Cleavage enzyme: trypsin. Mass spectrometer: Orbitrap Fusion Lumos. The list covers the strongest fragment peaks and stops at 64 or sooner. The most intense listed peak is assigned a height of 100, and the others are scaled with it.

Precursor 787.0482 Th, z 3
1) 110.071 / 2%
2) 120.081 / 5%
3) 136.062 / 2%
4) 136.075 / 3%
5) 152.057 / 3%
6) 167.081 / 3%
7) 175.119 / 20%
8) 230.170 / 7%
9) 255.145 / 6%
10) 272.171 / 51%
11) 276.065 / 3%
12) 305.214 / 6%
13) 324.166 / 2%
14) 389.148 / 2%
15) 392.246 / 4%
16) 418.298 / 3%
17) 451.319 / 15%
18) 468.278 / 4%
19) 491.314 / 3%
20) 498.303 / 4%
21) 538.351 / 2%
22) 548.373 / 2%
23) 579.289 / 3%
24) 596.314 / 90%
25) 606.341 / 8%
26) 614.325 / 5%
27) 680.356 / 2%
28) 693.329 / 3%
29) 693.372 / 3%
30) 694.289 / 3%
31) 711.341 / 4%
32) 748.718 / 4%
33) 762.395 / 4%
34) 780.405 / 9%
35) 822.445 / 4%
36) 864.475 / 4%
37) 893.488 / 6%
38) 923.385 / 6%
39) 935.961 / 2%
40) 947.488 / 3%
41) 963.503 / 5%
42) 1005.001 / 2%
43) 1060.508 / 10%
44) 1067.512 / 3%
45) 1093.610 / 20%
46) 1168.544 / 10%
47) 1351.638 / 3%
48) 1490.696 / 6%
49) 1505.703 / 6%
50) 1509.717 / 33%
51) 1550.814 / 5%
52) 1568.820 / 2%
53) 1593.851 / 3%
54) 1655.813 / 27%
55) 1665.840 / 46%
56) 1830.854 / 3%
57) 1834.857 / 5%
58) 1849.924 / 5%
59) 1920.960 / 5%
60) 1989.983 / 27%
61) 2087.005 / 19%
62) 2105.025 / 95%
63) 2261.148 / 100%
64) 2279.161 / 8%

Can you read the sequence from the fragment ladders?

The neutral mass is 2358.123 Da for the 3+ precursor at m/z 787.0482.

The y ions, taken from the C-terminus, build up from water plus a proton (19.018):
y1 175.119: +156.101 = R
y2 272.171: +97.052 = P
y? 694.289: +422.118 = residues not identified by this step
Intact peptide (MH+) less the final y ion: 1664.84 = residues not identified by this step

The b ions, taken from the N-terminus, build up from a proton (1.007):
b1 392.246: +391.239 = S with the terminal +304.21
b2 491.314: +99.068 = V
b3 606.341: +115.027 = D
b4 693.372: +87.031 = S
b5 780.405: +87.033 = S
b6 893.488: +113.083 = L/I
b8 1168.544: +275.056 = a mass that would fit C(+57.02) + D
b? 1550.814: +382.270 = residues not identified by this step
b? 1665.840: +115.026 = D
b? 1849.924: +184.084 = a mass that would fit P + S
b? 1920.960: +71.036 = A
Delta mass, final b ion to full peptide (MH+ minus water): 420.16 = residues not identified by this step

Between the cleavages of b 1920.960 and y 272.171, by the precursor mass: 167.01 = S(+79.97)

Together the steps give [TMTpro]-SVDSSL[275.056][382.270]D[184.084]AS[Phospho]PR, with each open stretch written as its mass. I and L are not distinguished.

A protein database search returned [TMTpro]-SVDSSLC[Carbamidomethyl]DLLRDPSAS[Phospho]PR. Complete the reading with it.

275.056: C[Carbamidomethyl]D, 275.058 by calculation
382.270: LLR, 382.269 by calculation
184.084: PS, 184.085 by calculation
The whole peptide comes to 2358.121 Da, against 2358.123 measured.

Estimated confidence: 95%
Ion assignments:
ion	m/z
y1	175.119
y2	272.171
y6	694.289
b1	392.246
b2	491.314
b3	606.341
b4	693.372
b5	780.405
b6	893.488
b8	1168.544
b11	1550.814
b12	1665.840
b14	1849.924
b15	1920.960
y2-NH3	255.145
y6-H3PO4	596.314
y7-H3PO4	711.341
y10-H3PO4	1093.610
y15-H3PO4	1655.813
b5-H2O	762.395
b16-H3PO4	1989.983
C[Carbamidomethyl]D internal	276.065
LC[Carbamidomethyl]D internal	389.148
DLLR internal	498.303
whole tag	305.214